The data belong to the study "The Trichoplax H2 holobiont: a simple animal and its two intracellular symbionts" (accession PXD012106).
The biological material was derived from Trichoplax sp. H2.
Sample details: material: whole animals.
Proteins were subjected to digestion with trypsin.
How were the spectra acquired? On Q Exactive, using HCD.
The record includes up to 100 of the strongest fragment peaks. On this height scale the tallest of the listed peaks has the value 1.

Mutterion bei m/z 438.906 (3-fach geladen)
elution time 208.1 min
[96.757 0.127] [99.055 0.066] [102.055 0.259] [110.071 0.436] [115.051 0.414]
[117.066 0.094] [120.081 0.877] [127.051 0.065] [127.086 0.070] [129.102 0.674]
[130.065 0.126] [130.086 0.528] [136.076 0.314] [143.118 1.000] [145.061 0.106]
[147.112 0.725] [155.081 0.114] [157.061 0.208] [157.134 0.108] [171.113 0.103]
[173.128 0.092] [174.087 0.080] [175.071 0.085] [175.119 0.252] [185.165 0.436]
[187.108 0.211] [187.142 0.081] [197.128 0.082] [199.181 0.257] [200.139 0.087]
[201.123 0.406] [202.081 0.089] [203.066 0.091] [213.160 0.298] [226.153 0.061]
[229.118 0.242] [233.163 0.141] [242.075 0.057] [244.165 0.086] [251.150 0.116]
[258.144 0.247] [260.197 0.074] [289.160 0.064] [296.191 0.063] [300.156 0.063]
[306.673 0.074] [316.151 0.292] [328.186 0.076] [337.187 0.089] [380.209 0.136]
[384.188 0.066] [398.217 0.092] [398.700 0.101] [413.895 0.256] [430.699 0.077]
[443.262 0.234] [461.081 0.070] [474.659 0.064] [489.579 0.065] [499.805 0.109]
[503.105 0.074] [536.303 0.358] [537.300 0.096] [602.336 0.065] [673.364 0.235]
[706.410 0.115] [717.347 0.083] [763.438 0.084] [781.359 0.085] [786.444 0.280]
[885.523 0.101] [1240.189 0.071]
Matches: {"GGSDLVLHFIEK": 0.99}
Calculated monoisotopic mass: 1313.6980 Da
Matched intensity: 45%
Source protein: Ubiquinone biosynthesis protein (TRIADDRAFT_5066, B3RV39)
Position in protein: 41-52
Neutral mass: 1313.696 Da
Stretches of unproven order: F9-E11
Peak identities: 120.081 imm. F | 147.112 y1+ | 129.102 y1-H2O+ | 130.086 y1-NH3+ | 110.071 imm. H | 115.051 b2+ | 536.303 y4+ | 316.151 internal-SDL | 786.444 y6+ | 102.055 imm. E | 258.144 y2-H2O+ | 673.364 y5+ | 443.262 y7++ | 499.805 y8++ | 885.523 y7+ | 398.217 internal-LHF | 202.081 b3+ | 337.187 y5++ | 174.087 a3+ | 328.186 y5-H2O++